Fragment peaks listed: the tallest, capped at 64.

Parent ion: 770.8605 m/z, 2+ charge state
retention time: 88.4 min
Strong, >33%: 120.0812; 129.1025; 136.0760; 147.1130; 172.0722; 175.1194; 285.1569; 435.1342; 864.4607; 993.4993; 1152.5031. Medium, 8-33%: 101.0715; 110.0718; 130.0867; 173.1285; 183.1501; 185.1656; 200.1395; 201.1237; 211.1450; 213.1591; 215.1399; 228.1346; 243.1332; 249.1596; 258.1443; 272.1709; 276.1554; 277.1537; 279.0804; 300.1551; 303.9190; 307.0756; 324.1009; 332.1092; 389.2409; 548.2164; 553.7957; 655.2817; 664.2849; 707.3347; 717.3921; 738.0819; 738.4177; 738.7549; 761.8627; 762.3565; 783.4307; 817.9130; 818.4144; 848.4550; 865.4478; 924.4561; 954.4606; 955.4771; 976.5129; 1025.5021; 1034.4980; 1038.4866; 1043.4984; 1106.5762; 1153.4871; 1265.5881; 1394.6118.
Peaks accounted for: 101.0715 (imm Q); 120.0812 (imm F); 129.1025 (y(1)-H2O); 130.0867 (y(1)-NH3); 136.0760 (imm Y); 147.1130 (y(1)); 258.1443 (y(2)-H2O); 276.1554 (y(2)); 279.0804 (a(2)); 307.0756 (b(2)); 389.2409 (y(3)); 435.1342 (b(3)); 548.2164 (b(4)); 553.7957 (y(9)++); 717.3921 (y(6)); 761.8627 (parent-H2O++); 762.3565 (parent-NH3++); 864.4607 (y(7)); 993.4993 (y(8)); 1106.5762 (y(9)); 1394.6118 (b(11))
Top candidate: C(pyrocam)YQLEFGRDLEK
Estimated probability: 0.75
Could also be: something else, probability 0.25
Measured neutral mass: 1539.706 Da

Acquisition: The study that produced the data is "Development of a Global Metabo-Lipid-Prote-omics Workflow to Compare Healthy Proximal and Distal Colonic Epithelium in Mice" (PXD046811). Source organism: Mus musculus. Conditions of this sample: genotype: wild type; health: healthy. Peptides were generated by digestion with trypsin. The spectra come from Q Exactive HF-X, and fragmentation was by HCD.